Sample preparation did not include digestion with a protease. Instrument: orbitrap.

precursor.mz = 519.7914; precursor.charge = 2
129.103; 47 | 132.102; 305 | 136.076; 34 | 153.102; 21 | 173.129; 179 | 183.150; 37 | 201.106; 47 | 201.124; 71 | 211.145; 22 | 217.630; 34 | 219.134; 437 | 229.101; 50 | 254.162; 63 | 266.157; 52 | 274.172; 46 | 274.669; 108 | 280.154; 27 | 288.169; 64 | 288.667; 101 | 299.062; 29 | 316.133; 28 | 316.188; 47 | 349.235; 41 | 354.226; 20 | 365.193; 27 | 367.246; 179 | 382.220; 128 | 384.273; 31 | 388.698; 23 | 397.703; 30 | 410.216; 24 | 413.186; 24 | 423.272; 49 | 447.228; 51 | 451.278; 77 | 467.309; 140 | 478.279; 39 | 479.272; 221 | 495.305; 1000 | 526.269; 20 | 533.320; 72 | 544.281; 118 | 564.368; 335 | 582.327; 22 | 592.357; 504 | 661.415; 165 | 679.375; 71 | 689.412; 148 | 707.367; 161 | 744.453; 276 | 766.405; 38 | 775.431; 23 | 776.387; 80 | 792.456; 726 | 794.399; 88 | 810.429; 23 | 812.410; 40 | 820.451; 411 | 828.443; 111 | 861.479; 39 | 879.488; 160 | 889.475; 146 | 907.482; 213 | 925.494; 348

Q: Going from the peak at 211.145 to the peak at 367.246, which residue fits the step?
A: The residue matching the gap of 156.101 is arginine (R), residue mass 156.101.

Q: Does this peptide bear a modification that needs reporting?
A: Nope.

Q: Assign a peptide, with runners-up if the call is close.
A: LPRQPPMSL (firm)

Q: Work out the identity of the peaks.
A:
ion	m/z
y1	132.10
a2	183.15
internal-PM-CO	201.11
y2-H2O	201.12
b2	211.15
y2	219.13
internal-PM	229.10
internal-PR	254.16
b5-NH3²⁺	288.17
internal-PMS	316.13
b3-H2O	349.24
b3	367.25
internal-PRQ	382.22
internal-PPMS	413.19
y4	447.23
a4	467.31
b4-NH3	478.28
internal-PRQP	479.27
b4	495.31
y5-H2O	526.27
y5	544.28
b5	592.36
a6	661.42
b6	689.41
internal-PRQPPM	707.37
a7	792.46
y7-H2O	810.43
b7	820.45
y7	828.44
a8	879.49
b8-H2O	889.48
b8	907.48
y8	925.49

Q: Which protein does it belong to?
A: Protein flightless-1 homolog (FLII, Q13045), residues 882 to 890.